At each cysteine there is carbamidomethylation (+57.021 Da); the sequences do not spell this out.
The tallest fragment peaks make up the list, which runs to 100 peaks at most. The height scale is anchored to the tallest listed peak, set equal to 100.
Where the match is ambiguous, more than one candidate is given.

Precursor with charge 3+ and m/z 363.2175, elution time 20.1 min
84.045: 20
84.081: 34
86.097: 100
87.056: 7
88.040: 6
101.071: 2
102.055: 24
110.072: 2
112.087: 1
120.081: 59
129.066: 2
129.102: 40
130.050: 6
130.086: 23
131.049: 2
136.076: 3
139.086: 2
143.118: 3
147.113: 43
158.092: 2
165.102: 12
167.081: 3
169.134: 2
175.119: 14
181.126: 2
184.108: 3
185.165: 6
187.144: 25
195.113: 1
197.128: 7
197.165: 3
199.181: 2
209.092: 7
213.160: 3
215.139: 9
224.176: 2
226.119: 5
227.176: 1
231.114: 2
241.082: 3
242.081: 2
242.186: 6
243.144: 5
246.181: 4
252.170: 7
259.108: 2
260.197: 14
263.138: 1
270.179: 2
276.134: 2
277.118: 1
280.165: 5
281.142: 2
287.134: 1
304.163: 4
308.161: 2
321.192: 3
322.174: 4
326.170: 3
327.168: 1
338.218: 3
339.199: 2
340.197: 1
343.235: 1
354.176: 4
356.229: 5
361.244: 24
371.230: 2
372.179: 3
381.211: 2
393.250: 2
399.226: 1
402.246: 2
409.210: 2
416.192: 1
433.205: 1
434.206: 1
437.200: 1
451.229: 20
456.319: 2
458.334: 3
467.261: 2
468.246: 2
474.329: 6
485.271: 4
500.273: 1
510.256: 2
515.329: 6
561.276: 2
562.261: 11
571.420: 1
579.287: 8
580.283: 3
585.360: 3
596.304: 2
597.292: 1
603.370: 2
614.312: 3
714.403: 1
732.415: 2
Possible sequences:
  SSKDVPLTIK [fairly confident]
Protein: Lysosomal acid glucosylceramidase (GBA1, P04062) | Location: 503-512 | Organism: Homo sapiens | Residues whose order the peaks leave open: S1-P6
Peak annotations:
- imm K-17, 84.08
- imm L/I, 86.10
- imm D, 88.04
- y1-18, 129.10
- y1-17, 130.09
- y1, 147.11
- y3^2+, 181.13
- y2-18, 242.19
- y2, 260.20
- y3-18, 343.24
- y3, 361.24
- y4-18, 456.32
- y4, 474.33
- b6-18, 596.30
- b6-17, 597.29
- b6, 614.31

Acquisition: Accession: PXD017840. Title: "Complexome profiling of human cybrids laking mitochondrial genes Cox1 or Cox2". Taxonomy: Homo sapiens. Sample conditions: run type: fraction series; strain: 143B osteosarcoma-derived cybrid; genotype: lacking mitochondrial MT-CO2 (Cox2); extract: blue-native gel slice, in-gel tryptic digest; fraction: 37. The proteins had been digested by trypsin. The fragmentation method was HCD, and the measurements were made on Q Exactive.